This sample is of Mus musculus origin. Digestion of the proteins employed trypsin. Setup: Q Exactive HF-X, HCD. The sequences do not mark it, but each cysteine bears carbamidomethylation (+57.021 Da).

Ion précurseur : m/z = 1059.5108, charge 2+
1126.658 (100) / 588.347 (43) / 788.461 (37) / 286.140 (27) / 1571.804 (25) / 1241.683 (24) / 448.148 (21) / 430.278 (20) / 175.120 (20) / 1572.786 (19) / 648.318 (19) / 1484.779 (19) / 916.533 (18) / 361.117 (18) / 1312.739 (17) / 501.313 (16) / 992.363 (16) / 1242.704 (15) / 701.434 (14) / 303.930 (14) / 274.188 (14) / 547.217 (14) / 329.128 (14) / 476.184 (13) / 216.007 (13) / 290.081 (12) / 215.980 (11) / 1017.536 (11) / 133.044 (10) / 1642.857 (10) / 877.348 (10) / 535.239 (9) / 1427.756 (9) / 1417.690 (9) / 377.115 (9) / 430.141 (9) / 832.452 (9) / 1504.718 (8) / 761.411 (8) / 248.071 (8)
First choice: VSCEASGDADPLQSLSAGVVR, probability 99%
Modifications: only the fixed ones | Elemental formula: C86H144N26O34S | Monoisotopic mass: 2117.0059 Da | Mass error: +0.5 ppm | Matched intensity: 74% | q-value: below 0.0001 | Observed mass: 2117.007 Da
Fragment ions:
1126.658 (100) [y11] / 588.347 (43) [y6] / 788.461 (37) [y8] / 286.140 (27) [none] / 1571.804 (25) [y16] / 1241.683 (24) [y12] / 448.148 (21) [internal-SCEA] / 430.278 (20) [y4] / 175.120 (20) [y1] / 1572.786 (19) [none] / 648.318 (19) [none] / 1484.779 (19) [y15] / 916.533 (18) [y9] / 361.117 (18) [internal-CEA] / 1312.739 (17) [y13] / 501.313 (16) [y5] / 992.363 (16) [b10] / 1242.704 (15) [none] / 701.434 (14) [y7] / 303.930 (14) [none] / 274.188 (14) [y2] / 547.217 (14) [b5] / 329.128 (14) [b3-18] / 476.184 (13) [b4] / 216.007 (13) [none] / 290.081 (12) [internal-CE] / 215.980 (11) [none] / 1017.536 (11) [none] / 133.044 (10) [imm C(cam)] / 1642.857 (10) [y17] / 877.348 (10) [b9] / 535.239 (9) [none] / 1427.756 (9) [y14] / 1417.690 (9) [none] / 377.115 (9) [internal-SCE] / 430.141 (9) [none] / 832.452 (9) [none] / 1504.718 (8) [none] / 761.411 (8) [none] / 248.071 (8) [internal-SC]